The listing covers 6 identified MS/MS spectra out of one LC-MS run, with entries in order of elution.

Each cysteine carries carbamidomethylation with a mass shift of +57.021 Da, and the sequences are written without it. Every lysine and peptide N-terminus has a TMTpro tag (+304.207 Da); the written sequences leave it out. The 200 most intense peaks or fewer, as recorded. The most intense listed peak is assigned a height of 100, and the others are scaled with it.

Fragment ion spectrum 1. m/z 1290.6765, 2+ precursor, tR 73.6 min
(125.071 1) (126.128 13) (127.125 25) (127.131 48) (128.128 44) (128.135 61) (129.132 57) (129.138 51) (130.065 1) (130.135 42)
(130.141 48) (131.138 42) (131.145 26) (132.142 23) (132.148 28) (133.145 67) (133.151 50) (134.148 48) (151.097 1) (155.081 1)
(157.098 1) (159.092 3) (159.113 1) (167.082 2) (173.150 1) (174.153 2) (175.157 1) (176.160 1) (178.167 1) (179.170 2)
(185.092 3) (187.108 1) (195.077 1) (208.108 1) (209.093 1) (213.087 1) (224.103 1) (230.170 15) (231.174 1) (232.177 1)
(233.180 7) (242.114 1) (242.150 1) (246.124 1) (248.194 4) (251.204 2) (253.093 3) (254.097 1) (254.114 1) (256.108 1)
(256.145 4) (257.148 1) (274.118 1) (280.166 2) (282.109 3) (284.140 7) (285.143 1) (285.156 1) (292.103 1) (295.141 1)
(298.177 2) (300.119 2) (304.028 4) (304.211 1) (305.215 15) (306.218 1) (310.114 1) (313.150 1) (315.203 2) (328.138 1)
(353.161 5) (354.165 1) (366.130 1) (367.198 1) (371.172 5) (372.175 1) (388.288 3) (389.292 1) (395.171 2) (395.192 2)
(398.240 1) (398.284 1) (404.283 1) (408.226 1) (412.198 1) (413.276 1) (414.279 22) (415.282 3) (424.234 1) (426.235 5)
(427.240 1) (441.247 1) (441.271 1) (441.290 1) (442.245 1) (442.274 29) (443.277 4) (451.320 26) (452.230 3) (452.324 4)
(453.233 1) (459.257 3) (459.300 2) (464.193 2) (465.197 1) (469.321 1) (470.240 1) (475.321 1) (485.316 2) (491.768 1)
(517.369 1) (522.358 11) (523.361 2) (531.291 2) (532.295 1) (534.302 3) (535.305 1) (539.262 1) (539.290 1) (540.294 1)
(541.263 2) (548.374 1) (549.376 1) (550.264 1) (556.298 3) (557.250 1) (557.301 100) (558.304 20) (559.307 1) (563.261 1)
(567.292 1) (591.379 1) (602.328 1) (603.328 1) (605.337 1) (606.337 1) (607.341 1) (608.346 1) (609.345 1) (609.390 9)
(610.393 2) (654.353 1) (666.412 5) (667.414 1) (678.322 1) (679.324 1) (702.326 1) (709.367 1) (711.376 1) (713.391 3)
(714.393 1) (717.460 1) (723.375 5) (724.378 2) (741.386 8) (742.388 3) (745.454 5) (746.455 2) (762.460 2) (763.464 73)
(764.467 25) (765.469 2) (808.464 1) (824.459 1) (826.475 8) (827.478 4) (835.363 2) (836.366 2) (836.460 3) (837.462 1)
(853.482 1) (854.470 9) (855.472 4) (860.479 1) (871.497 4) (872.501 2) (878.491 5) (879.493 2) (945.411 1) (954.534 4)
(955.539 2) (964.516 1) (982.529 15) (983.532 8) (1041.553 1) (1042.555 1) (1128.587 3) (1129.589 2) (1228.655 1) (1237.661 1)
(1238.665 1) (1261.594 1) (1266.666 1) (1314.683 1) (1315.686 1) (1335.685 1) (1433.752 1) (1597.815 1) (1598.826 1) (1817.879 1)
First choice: HDPSLQPWSVSYDPGSAK picked at isotope +1
P(correct): 0.99
Other candidates: nothing close
Ion assignments: 126.128 = reporter; 127.125 = reporter; 127.131 = reporter; 128.128 = reporter; 128.135 = reporter; 129.132 = reporter; 129.138 = reporter; 130.135 = reporter; 130.141 = reporter; 131.138 = reporter; 131.145 = reporter; 132.142 = reporter; 132.148 = reporter; 133.145 = reporter; 133.151 = reporter; 134.148 = reporter; 155.081 = internal PG; 157.098 = internal PS-28; 159.092 = immonium W; 159.113 = internal SV-28; 167.082 = internal PS-18; 185.092 = internal PS; 187.108 = internal SV; 213.087 = internal DP; 224.103 = internal PGS-18; 242.114 = internal PGS; 242.150 = internal LQ; 246.124 = internal WS-28; 256.108 = internal WS-18; 256.145 = internal PW-28; 257.148 = internal PW-28+i; 274.118 = internal WS; 280.166 = internal PSL-18; 282.109 = internal DPS-18; 284.140 = internal PW; 285.143 = internal PW+i; 298.177 = internal PSL; 300.119 = internal DPS; 305.215 = intact tag; 306.218 = intact tag+i; 313.150 = internal PGSA; 353.161 = internal PWS-18; 354.165 = internal PWS-18+i; 366.130 = internal SYD; 371.172 = internal PWS; 372.175 = internal PWS+i; 412.198 = internal QPW; 414.279 = a1; 415.282 = a1+i; 426.235 = internal PSLQ; 427.240 = internal PSLQ+i; 442.274 = b1; 443.277 = b1+i; 451.320 = y1; 452.324 = y1+i; 465.197 = internal VSYD; 470.240 = internal PWSV; 522.358 = y2; 523.361 = y2+i; 539.290 = b2-18; 540.294 = b2-18+i; 557.301 = b2; 558.304 = b2+i; 559.307 = b2+2i; 591.379 = y3-18; 609.390 = y3; 610.393 = y3+i; 654.353 = b3; 666.412 = y4; 667.414 = y4+i; 709.367 = internal PSLQPW; 713.391 = a4; 714.393 = a4+i; 723.375 = b4-18; 724.378 = b4-18+i; 741.386 = b4; 742.388 = b4+i; 745.454 = y5-18; 746.455 = y5-18+i; 763.464 = y5; 764.467 = y5+i; 765.469 = y5+2i; 826.475 = a5; 827.478 = a5+i; 836.460 = b5-18; 837.462 = b5-18+i; 854.470 = b5; 855.472 = b5+i; 860.479 = y6-18; 878.491 = y6; 879.493 = y6+i; 954.534 = a6; 955.539 = a6+i; 964.516 = b6-18; 982.529 = b6; 983.532 = b6+i; 1041.553 = y7; 1042.555 = y7+i; 1128.587 = y8; 1129.589 = y8+i; 1314.683 = y10; 1315.686 = y10+i; 1433.752 = b10-18; 1597.815 = y12; 1598.826 = y12+i

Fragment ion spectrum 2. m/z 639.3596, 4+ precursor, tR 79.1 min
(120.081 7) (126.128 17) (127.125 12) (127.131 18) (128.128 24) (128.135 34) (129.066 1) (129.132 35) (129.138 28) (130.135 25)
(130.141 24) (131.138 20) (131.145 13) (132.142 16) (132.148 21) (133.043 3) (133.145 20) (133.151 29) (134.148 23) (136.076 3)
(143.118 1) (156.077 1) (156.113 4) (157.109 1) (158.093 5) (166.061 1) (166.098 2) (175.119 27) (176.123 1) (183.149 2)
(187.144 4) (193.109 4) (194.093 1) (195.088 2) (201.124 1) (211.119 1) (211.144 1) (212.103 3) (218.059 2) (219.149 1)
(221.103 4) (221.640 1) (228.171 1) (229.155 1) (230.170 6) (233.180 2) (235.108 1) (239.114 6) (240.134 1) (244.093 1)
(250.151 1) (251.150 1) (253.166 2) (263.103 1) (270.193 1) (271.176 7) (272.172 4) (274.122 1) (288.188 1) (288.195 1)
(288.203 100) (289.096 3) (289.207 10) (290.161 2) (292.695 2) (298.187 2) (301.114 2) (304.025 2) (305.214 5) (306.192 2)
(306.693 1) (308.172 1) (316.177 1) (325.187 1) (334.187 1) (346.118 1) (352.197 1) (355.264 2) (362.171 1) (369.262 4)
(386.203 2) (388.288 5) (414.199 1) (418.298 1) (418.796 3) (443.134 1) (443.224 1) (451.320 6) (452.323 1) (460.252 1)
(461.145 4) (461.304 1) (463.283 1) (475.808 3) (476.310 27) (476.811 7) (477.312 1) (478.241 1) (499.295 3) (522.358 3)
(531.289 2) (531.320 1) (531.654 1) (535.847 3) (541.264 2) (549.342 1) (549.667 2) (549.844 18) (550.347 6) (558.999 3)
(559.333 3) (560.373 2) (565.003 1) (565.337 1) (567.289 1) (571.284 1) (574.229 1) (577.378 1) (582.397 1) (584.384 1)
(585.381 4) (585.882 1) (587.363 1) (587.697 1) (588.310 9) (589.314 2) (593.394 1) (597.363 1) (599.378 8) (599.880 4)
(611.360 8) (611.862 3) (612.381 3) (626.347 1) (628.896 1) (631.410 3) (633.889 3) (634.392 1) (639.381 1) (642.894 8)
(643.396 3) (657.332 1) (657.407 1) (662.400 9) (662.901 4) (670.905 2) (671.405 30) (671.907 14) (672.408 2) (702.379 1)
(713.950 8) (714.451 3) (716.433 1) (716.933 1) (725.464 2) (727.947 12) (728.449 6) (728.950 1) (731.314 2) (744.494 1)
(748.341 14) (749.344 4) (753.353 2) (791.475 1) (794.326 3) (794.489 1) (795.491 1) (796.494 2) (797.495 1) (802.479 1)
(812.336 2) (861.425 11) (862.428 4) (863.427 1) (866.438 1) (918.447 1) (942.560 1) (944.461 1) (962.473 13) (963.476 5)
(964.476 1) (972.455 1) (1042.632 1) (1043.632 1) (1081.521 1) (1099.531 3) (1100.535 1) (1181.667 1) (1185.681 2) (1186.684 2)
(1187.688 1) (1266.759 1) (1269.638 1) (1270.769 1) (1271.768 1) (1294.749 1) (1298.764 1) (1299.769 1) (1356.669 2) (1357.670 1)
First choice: KVDFVSGLHTLCGAGDIR picked at isotope +1
P(correct): 0.99
Other candidates: nothing close
Ion assignments: 120.081 = immonium F; 126.128 = reporter; 127.125 = reporter; 127.131 = reporter; 128.128 = reporter; 128.135 = reporter; 129.066 = internal GA; 129.132 = reporter; 129.138 = reporter; 130.135 = reporter; 130.141 = reporter; 131.138 = reporter; 131.145 = reporter; 132.142 = reporter; 132.148 = reporter; 133.043 = immonium C(cam); 133.145 = reporter; 133.151 = reporter; 134.148 = reporter; 157.109 = y1-18; 158.093 = y1-17; 175.119 = y1; 176.123 = y1+i; 211.119 = internal HT-28; 218.059 = internal CG; 221.103 = internal HT-18; 235.108 = internal DF-28; 239.114 = internal HT; 244.093 = internal AGD; 251.150 = internal LH; 263.103 = internal DF; 270.193 = y2-18; 271.176 = y2-17; 274.122 = internal LC; 288.203 = y2; 289.096 = internal CGA; 289.207 = y2+i; 301.114 = internal GAGD; 305.214 = intact tag; 308.172 = internal GLH; 334.187 = internal LHT-18; 346.118 = internal CGAG; 352.197 = internal LHT; 362.171 = internal VDF; 369.262 = b1(2+); 386.203 = y3-17; 418.796 = b2(2+); 443.224 = y4-17; 460.252 = y4; 476.310 = b3(2+); 476.811 = b3(2+)+i; 477.312 = b3(2+)+2i; 531.289 = y5; 531.320 = b9(3+); 531.654 = b9(3+)+i; 541.264 = y10-18(2+); 549.844 = b4(2+); 550.347 = b4(2+)+i; 565.003 = b10(3+); 565.337 = b10(3+)+i; 571.284 = y6-17; 588.310 = y6; 589.314 = y6+i; 599.378 = b5(2+); 599.880 = b5(2+)+i; 633.889 = b6-18(2+); 634.392 = b6-18(2+)+i; 642.894 = b6(2+); 643.396 = b6(2+)+i; 662.400 = b7-18(2+); 662.901 = b7-18(2+)+i; 671.405 = b7(2+); 671.907 = b7(2+)+i; 672.408 = b7(2+)+2i; 727.947 = b8(2+); 728.449 = b8(2+)+i; 728.950 = b8(2+)+2i; 731.314 = y7-17; 748.341 = y7; 749.344 = y7+i; 861.425 = y8; 862.428 = y8+i; 863.427 = y8+2i; 944.461 = y9-18; 962.473 = y9; 963.476 = y9+i; 964.476 = y9+2i; 1081.521 = y10-18; 1099.531 = y10; 1100.535 = y10+i; 1269.638 = y12; 1356.669 = y13; 1357.670 = y13+i

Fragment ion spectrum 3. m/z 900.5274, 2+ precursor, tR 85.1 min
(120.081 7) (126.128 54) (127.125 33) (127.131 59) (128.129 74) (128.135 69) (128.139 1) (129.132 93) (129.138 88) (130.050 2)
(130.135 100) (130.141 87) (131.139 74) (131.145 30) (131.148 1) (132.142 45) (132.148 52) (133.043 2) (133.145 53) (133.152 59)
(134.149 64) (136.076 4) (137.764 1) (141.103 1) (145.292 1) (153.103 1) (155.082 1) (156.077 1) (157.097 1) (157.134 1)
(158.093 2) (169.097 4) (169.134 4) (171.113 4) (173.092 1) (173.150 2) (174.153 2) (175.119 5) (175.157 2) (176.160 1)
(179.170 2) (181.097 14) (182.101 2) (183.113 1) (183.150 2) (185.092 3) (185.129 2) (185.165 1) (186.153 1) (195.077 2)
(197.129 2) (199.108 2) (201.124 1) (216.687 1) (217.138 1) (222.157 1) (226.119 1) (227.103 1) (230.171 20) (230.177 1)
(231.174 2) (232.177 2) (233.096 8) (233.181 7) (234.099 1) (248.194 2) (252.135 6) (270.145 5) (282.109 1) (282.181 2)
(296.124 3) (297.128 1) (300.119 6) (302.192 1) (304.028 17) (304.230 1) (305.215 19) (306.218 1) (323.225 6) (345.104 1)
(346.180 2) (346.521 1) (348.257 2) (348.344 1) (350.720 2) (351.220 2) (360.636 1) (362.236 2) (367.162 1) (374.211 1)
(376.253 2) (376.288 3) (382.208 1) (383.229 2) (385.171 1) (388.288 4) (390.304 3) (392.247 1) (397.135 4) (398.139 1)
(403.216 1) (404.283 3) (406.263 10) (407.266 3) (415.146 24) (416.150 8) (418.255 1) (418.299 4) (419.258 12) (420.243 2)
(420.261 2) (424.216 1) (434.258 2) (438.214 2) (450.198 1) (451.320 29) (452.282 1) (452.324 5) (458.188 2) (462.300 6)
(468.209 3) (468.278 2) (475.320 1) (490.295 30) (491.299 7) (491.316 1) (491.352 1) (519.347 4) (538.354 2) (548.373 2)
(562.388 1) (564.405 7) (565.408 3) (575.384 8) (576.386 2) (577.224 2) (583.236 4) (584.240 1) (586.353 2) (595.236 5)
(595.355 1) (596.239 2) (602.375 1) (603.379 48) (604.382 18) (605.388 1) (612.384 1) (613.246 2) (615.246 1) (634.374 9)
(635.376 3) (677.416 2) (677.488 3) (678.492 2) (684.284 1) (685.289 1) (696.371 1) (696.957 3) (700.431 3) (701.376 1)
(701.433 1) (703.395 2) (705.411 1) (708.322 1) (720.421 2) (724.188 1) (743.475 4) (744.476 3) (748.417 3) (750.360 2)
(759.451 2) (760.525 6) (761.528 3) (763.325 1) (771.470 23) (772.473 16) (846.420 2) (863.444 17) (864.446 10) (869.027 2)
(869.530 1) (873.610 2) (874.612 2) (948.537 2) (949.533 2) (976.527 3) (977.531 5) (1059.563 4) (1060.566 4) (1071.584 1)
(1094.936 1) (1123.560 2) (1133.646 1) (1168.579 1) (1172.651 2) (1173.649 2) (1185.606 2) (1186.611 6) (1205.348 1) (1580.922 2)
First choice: TLN(deam)NDIM(ox)LIK
P(correct): 0.99
Other candidates: nothing close
Ion assignments: 126.128 = reporter; 127.125 = reporter; 127.131 = reporter; 128.129 = reporter; 128.135 = reporter; 128.139 = reporter; 129.132 = reporter; 129.138 = reporter; 130.135 = reporter; 130.141 = reporter; 131.139 = reporter; 131.145 = reporter; 131.148 = reporter; 132.142 = reporter; 132.148 = reporter; 133.145 = reporter; 133.152 = reporter; 134.149 = reporter; 305.215 = intact tag; 306.218 = intact tag+i; 406.263 = b1; 407.266 = b1+i; 451.320 = y1; 452.324 = y1+i; 491.352 = a2; 519.347 = b2; 564.405 = y2; 565.408 = y2+i; 634.374 = b3; 635.376 = b3+i; 677.488 = y3; 678.492 = y3+i; 720.421 = a4; 748.417 = b4; 760.525 = y4-64; 761.528 = y4-64+i; 846.420 = b5-17; 863.444 = b5; 864.446 = b5+i; 873.610 = y5-64; 874.612 = y5-64+i; 948.537 = a6; 949.533 = a6+i; 976.527 = b6; 1059.563 = b7-64; 1060.566 = b7-64+i; 1123.560 = b7; 1172.651 = b8-64; 1173.649 = b8-64+i

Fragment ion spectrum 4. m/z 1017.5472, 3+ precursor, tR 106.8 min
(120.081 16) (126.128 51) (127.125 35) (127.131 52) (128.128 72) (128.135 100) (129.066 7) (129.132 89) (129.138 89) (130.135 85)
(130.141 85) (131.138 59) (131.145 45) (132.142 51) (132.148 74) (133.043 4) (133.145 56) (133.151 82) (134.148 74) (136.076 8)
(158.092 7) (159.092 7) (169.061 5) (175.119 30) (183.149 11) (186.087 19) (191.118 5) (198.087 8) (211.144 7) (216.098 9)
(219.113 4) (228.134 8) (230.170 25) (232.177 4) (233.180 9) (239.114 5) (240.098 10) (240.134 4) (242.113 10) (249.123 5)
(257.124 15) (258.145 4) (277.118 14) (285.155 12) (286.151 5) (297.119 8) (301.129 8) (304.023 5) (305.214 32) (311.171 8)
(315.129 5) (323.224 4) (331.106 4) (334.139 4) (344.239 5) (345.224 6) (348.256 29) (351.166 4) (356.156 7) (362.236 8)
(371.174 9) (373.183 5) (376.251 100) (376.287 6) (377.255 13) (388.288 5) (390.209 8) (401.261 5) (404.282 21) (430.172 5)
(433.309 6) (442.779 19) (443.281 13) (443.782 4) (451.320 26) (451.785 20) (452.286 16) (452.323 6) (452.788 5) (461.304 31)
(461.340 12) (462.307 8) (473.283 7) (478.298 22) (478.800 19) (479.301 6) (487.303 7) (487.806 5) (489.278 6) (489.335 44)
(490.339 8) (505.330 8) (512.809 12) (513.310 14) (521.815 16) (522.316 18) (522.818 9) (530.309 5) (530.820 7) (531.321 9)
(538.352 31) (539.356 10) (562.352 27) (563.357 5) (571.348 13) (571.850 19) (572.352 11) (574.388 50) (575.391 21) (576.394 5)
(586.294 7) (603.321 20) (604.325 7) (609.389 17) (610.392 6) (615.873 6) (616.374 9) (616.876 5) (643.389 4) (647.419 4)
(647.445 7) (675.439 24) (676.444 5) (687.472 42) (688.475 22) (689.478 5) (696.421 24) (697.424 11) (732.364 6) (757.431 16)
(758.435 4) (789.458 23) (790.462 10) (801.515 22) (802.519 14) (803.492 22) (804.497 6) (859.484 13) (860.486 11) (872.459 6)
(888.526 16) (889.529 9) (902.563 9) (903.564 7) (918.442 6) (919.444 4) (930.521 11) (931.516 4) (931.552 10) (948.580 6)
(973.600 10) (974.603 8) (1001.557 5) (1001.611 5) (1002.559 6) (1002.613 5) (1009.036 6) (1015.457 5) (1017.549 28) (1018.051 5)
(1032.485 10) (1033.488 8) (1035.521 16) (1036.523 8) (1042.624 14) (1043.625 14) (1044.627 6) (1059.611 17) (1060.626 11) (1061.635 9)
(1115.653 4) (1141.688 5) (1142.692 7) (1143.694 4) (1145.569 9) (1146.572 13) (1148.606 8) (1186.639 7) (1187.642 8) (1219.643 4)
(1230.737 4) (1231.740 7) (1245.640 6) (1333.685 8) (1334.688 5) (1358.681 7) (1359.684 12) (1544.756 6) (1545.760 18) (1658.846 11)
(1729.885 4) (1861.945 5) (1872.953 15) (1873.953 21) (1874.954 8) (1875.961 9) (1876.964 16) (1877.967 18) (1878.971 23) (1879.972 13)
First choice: VTGLQQQPLCTSVNAIYDNAVQGLR picked at isotope +1
P(correct): 0.90
Other candidates: nothing close
Ion assignments: 126.128 = reporter; 127.125 = reporter; 127.131 = reporter; 128.128 = reporter; 128.135 = reporter; 129.132 = reporter; 129.138 = reporter; 130.135 = reporter; 130.141 = reporter; 131.138 = reporter; 131.145 = reporter; 132.142 = reporter; 132.148 = reporter; 133.043 = immonium C(cam); 133.145 = reporter; 133.151 = reporter; 134.148 = reporter; 136.076 = immonium Y; 158.092 = y1-17; 175.119 = y1; 305.214 = intact tag; 345.224 = y3; 376.287 = a1; 404.282 = b1; 473.283 = y4; 505.330 = b2; 562.352 = b3; 563.357 = b3+i; 643.389 = y6; 647.445 = a4; 675.439 = b4; 676.444 = b4+i; 757.431 = y7; 758.435 = y7+i; 803.492 = b5; 804.497 = b5+i; 872.459 = y8; 903.564 = a6; 931.552 = b6; 1035.521 = y9; 1036.523 = y9+i; 1059.611 = b7; 1148.606 = y10; 1219.643 = y11; 1333.685 = y12; 1334.688 = y12+i

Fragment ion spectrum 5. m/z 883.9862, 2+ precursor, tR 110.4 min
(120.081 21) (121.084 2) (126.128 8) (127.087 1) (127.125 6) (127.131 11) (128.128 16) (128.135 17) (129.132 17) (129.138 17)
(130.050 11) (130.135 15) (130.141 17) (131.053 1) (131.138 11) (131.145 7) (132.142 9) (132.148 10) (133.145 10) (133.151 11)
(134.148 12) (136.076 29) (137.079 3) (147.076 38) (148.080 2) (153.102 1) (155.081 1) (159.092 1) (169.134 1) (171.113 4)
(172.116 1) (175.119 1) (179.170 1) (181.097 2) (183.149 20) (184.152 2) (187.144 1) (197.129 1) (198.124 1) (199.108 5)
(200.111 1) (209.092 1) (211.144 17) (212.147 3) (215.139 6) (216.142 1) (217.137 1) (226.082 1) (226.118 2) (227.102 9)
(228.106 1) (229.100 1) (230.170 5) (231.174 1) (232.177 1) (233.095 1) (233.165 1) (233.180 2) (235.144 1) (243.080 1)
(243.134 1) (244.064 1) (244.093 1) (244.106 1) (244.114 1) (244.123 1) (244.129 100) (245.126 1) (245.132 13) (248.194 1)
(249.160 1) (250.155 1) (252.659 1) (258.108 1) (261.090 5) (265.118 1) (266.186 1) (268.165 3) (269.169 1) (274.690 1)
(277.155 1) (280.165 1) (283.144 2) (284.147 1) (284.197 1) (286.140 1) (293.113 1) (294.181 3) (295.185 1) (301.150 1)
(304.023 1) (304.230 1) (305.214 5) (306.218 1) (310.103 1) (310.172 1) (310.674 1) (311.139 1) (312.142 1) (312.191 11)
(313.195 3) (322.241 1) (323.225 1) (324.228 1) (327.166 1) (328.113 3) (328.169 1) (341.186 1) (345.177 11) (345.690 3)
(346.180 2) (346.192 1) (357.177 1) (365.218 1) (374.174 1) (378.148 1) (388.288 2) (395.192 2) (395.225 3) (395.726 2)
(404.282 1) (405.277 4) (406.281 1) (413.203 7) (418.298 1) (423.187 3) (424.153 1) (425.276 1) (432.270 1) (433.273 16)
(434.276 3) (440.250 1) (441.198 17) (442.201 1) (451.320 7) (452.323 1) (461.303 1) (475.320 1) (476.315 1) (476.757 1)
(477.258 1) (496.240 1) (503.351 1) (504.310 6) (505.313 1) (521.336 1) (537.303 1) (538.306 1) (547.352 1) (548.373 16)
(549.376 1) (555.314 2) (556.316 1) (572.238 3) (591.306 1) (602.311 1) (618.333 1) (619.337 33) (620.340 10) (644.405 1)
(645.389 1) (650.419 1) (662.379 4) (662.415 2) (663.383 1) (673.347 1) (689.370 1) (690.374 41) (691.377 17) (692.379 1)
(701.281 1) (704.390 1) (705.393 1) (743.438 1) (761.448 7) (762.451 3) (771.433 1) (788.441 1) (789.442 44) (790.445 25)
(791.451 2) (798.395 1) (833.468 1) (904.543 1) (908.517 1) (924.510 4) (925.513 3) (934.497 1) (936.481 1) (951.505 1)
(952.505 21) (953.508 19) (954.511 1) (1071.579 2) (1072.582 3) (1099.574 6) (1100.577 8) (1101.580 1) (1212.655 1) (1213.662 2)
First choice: QADAVYFLPITPQ
P(correct): 0.99
Other candidates: nothing close
Ion assignments: 120.081 = immonium F; 121.084 = immonium F+i; 126.128 = reporter; 127.125 = reporter; 127.131 = reporter; 128.128 = reporter; 128.135 = reporter; 129.132 = reporter; 129.138 = reporter; 130.135 = reporter; 130.141 = reporter; 131.138 = reporter; 131.145 = reporter; 132.142 = reporter; 132.148 = reporter; 133.145 = reporter; 133.151 = reporter; 134.148 = reporter; 136.076 = immonium Y; 137.079 = immonium Y+i; 147.076 = y1; 148.080 = y1+i; 171.113 = internal AV; 172.116 = internal AV+i; 181.097 = internal TP-18; 183.149 = internal LP-28; 184.152 = internal LP-28+i; 187.144 = internal IT-28; 197.129 = internal IT-18; 199.108 = internal TP; 200.111 = internal TP+i; 211.144 = internal LP; 212.147 = internal LP+i; 215.139 = internal IT; 216.142 = internal IT+i; 226.118 = y2-18; 227.102 = y2-17; 228.106 = y2-17+i; 244.129 = y2; 245.132 = y2+i; 258.108 = internal ADA; 283.144 = internal YF-28; 284.147 = internal YF-28+i; 286.140 = internal DAV; 294.181 = internal PIT-18; 295.185 = internal PIT-18+i; 305.214 = intact tag; 306.218 = intact tag+i; 311.139 = internal YF; 312.142 = internal YF+i; 312.191 = internal PIT; 313.195 = internal PIT+i; 324.228 = internal LPI; 327.166 = y3-18; 328.169 = y3-18+i; 345.177 = y3; 346.180 = y3+i; 357.177 = internal ADAV; 405.277 = a1; 406.281 = a1+i; 425.276 = internal LPIT; 433.273 = b1; 434.276 = b1+i; 440.250 = y4-18; 476.315 = a2; 504.310 = b2; 505.313 = b2+i; 537.303 = y5-18; 538.306 = y5-18+i; 555.314 = y5; 556.316 = y5+i; 602.311 = b3-17; 619.337 = b3; 620.340 = b3+i; 662.379 = a4; 663.383 = a4+i; 673.347 = b4-17; 690.374 = b4; 691.377 = b4+i; 692.379 = b4+2i; 761.448 = a5; 762.451 = a5+i; 771.433 = b5-18; 789.442 = b5; 790.445 = b5+i; 791.451 = b5+2i; 924.510 = a6; 925.513 = a6+i; 934.497 = b6-18; 952.505 = b6; 953.508 = b6+i; 954.511 = b6+2i; 1071.579 = a7; 1072.582 = a7+i; 1099.574 = b7; 1100.577 = b7+i; 1101.580 = b7+2i; 1212.655 = b8

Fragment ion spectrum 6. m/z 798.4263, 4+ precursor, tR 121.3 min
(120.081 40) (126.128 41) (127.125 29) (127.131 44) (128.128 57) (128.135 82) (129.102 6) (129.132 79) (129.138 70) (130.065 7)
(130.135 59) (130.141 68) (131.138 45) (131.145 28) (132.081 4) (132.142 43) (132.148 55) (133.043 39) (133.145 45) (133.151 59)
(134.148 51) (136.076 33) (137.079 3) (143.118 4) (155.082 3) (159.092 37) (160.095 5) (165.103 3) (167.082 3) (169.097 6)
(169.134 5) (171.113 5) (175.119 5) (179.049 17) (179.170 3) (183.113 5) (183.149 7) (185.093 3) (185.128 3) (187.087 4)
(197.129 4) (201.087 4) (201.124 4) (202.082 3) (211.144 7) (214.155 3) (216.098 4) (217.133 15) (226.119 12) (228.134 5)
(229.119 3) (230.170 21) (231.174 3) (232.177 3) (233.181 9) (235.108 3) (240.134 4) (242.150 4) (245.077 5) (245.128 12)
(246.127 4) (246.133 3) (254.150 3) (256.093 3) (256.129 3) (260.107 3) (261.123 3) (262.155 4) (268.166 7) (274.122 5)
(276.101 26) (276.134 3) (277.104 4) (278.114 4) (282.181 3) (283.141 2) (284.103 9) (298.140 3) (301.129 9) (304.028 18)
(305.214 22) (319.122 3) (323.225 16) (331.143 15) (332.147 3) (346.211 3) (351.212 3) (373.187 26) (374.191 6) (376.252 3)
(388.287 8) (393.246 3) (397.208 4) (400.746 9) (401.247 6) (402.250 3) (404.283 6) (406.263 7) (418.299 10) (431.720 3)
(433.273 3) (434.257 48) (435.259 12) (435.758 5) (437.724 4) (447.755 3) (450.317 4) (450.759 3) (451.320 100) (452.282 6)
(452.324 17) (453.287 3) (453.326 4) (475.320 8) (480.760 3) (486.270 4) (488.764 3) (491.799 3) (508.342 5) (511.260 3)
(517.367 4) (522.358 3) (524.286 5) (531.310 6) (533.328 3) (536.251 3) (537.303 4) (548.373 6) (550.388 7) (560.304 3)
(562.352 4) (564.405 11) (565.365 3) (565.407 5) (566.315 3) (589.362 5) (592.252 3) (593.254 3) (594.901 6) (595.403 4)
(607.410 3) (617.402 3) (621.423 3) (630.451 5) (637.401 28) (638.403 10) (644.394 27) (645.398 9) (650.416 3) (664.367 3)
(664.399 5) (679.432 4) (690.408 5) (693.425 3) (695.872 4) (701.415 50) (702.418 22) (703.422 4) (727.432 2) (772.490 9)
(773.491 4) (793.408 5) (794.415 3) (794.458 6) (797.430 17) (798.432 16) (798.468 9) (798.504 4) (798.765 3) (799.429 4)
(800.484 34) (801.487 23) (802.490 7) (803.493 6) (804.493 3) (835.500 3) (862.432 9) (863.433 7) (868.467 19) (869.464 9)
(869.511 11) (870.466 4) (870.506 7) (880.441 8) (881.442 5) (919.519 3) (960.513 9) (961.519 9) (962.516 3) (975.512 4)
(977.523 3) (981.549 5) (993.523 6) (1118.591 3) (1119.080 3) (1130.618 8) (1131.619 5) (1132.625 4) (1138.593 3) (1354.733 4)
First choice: EPLGVCLGIGAWNYPFQIACWK picked at isotope +3
P(correct): 0.98
Other candidates: nothing close
Ion assignments: 120.081 = immonium F; 126.128 = reporter; 127.125 = reporter; 127.131 = reporter; 128.128 = reporter; 128.135 = reporter; 129.132 = reporter; 129.138 = reporter; 130.135 = reporter; 130.141 = reporter; 131.138 = reporter; 131.145 = reporter; 132.142 = reporter; 132.148 = reporter; 133.043 = immonium C(cam); 133.145 = reporter; 133.151 = reporter; 134.148 = reporter; 136.076 = immonium Y; 137.079 = immonium Y+i; 143.118 = internal LG-28; 159.092 = immonium W; 160.095 = immonium W+i; 171.113 = internal LG; 183.149 = internal PL-28; 185.128 = internal IA; 211.144 = internal PL; 214.155 = internal QI-28; 217.133 = internal PF-28; 228.134 = internal GIG; 242.150 = internal QI; 245.128 = internal PF; 246.127 = internal CL-28; 246.133 = internal PF+i; 260.107 = internal VC; 261.123 = internal YP; 268.166 = internal PLG; 274.122 = internal CL; 276.134 = internal FQ; 278.114 = internal NY; 301.129 = internal WN; 305.214 = intact tag; 331.143 = internal CLG; 332.147 = internal CLG+i; 373.187 = internal PFQ; 374.191 = internal PFQ+i; 406.263 = a1; 434.257 = b1; 435.259 = b1+i; 451.320 = y1; 452.324 = y1+i; 453.326 = y1+2i; 486.270 = internal PFQI; 531.310 = b2; 536.251 = internal YPFQ; 637.401 = y2; 638.403 = y2+i; 644.394 = b3; 645.398 = b3+i; 701.415 = b4; 702.418 = b4+i; 703.422 = b4+2i; 772.490 = a5; 773.491 = a5+i; 800.484 = b5; 801.487 = b5+i; 802.490 = b5+2i; 803.493 = b5+3i; 868.467 = y4; 869.464 = y4+i; 870.466 = y4+2i; 960.513 = b6; 961.519 = b6+i; 962.516 = b6+2i; 981.549 = y5; 1130.618 = b8; 1131.619 = b8+i; 1132.625 = b8+2i

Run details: Sampled organism(s): Rattus norvegicus. Male Wistar rats were fed the direct thyroid toxicant propylthiouracil or the indirect toxicant phenytoin at two doses for 2 or 4 weeks, or 4 weeks plus 2 weeks recovery, with vehicle-diet controls, to study thyroid toxicity by multi-omics. Liver and thyroid proteomes were measured in TMTpro 16-plex mixes, each combining treatment groups, controls and a pooled reference. The runs here are the two fractions of one liver TMT mix. Experimental condition: strain: Wistar (RjHan:WI), male; material: liver; fraction: 1. Peptides were produced with trypsin as the protease. The instrument in this experiment was Q Exactive HF; ions were fragmented by HCD.